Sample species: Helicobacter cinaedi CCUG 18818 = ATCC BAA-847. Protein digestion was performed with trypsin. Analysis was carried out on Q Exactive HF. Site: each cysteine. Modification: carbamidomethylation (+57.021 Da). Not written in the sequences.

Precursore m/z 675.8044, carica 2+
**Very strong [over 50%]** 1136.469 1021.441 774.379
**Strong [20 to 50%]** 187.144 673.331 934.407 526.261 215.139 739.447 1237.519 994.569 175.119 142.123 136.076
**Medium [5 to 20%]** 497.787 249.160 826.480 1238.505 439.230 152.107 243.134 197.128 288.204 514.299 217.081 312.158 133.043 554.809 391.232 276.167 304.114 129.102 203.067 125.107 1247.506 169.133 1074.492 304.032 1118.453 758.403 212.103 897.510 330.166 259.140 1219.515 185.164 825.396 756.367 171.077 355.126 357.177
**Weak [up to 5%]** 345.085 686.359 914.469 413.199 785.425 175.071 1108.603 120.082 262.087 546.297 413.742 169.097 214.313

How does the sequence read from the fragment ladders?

Precursor m/z = 675.8044, charge = 2+, neutral mass = 1349.594 Da.

Series: y; read from: C-terminus; start: water plus a proton (19.018):
y1 175.119: +156.101 = R
y2 276.167: +101.048 = T
y3 439.230: +163.063 = Y
y4 526.261: +87.031 = S
y5 673.331: +147.070 = F
y6 774.379: +101.048 = T
y7 934.407: +160.028 = C(+57.02)
y8 1021.441: +87.034 = S
y9 1136.469: +115.028 = D
y10 1237.519: +101.050 = T
What is left from the last y ion to MH+: 113.08 = L/I

b ions, from the N-terminus, starting at a proton (1.007):
b2 215.139: +214.132 = a gap consistent with L/I + T
b3 330.166: +115.027 = D

The assignment is LTDSCTFSYTR, and calculation gives its mass as 1349.592 Da. Note that the steps do not separate L from I.

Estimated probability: 99%
Annotation:
F immonium 120.082
C(cam) immonium 133.043
Y immonium 136.076
internal-DS-28 175.071
y1 175.119
a2 187.144
b2-18 197.128
internal-DS 203.067
b2 215.139
internal-TD 217.081
y2-17 259.140
internal-CT 262.087
y2 276.167
internal-TDS 304.114
b3-18 312.158
b3 330.166
y3 439.230
y4 526.261
y5 673.331
y6-18 756.367
y6 774.379
y7 934.407
y8 1021.441
y9-18 1118.453
y9 1136.469
y10-18 1219.515
y10 1237.519